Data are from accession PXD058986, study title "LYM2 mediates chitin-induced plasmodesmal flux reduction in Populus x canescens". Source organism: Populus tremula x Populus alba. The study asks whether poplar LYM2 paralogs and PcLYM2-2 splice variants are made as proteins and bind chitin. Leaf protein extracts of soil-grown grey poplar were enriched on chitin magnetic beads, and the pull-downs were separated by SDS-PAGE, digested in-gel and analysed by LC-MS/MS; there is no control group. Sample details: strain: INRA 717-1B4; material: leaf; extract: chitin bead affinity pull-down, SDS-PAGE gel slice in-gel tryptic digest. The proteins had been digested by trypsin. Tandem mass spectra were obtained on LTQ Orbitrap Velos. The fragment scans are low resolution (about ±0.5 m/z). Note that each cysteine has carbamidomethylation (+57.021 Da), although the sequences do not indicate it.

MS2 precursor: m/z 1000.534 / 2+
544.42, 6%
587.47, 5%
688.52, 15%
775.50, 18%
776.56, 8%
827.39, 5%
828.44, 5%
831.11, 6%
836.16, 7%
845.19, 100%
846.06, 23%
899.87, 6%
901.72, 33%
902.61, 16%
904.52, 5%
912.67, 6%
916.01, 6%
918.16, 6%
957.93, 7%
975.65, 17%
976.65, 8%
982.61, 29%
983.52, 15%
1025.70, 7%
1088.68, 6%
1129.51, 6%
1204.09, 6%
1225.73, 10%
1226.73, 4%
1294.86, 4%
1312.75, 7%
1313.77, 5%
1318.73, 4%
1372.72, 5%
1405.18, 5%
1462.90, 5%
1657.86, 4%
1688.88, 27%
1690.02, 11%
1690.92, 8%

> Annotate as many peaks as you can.
y5 (587.47) | y6 (688.52) | y7 (775.50) | y9 (975.65) | y10 (1088.68) | y12 (1318.73) | y14 (1462.90) | y16 (1688.88) | y16²⁺ (845.19) | y17²⁺ (901.72) | b9 (912.67) | b10 (1025.70) | b12 (1225.73) | b13 (1312.75) | b16 (1657.86) | y16-H2O²⁺ (836.16) | b13-H2O (1294.86) | y7 13C (776.56) | y9 13C (976.65) | b12 13C (1226.73) | b13 13C (1313.77) | y16 13C (1690.02)

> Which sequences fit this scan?
VVLPEGSDDISISTPFPVK
Reliability: near certain

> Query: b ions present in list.
b9, b10, b12, b13 and b16.

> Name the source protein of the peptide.
Dolichyl-diphosphooligosaccharide--protein glycosyltransferase subunit 1 (POPTR_005G255000, B9H5U9, Populus trichocarpa), residues 372 to 390; it is shared, with other genes numbering 1.

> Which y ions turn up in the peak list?
y5, y6, y7, y9, y10, y12, y14, y16 and y17.

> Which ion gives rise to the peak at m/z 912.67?
The ion b9 gives the peak at m/z 912.67; it corresponds to the first 9 residues (VVLPEGSDD), charge 1+.